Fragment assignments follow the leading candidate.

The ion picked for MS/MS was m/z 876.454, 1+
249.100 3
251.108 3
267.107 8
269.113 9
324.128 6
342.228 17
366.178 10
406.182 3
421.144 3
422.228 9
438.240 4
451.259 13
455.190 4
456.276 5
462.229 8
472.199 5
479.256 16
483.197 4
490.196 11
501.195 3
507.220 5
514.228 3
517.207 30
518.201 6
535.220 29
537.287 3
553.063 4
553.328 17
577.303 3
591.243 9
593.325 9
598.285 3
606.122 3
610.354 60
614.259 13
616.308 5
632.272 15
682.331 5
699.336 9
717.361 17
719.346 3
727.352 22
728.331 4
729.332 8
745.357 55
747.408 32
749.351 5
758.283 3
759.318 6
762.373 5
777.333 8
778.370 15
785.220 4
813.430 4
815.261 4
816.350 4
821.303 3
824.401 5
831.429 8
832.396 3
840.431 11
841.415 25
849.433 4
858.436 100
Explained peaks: 858.436 precursor-H2O, 610.354 y(6), 745.357 b(7), 747.408 y(7), 517.207 b(5)-H2O, 535.220 b(5), 727.352 b(7)-H2O, 717.361 a(7), 553.328 y(5), 632.272 b(6), 614.259 b(6)-H2O, 366.178 internal-GPNP, 593.325 y(6)-NH3, 267.107 b(2), 324.128 b(3), 518.201 b(5)-NH3, 456.276 y(4), 507.220 a(5), 728.331 b(7)-NH3, 406.182 internal-HGPN
Likeliest peptide: EHGPNPIL
Confidence: confident
Modifications: none; Elemental formula: C39H61N11O12; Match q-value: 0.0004; Source protein: Histone deacetylase 7 (HDAC7, Q8WUI4); Neutral mass: 875.447 Da

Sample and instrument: The biological source of the sample is Homo sapiens. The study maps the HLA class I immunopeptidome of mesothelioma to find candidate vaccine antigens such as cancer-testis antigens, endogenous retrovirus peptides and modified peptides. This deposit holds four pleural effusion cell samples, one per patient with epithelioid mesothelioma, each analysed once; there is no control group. Data were acquired on peptides that had not been treated with a protease. Spectra were acquired on Bruker Daltonics timsTOF series.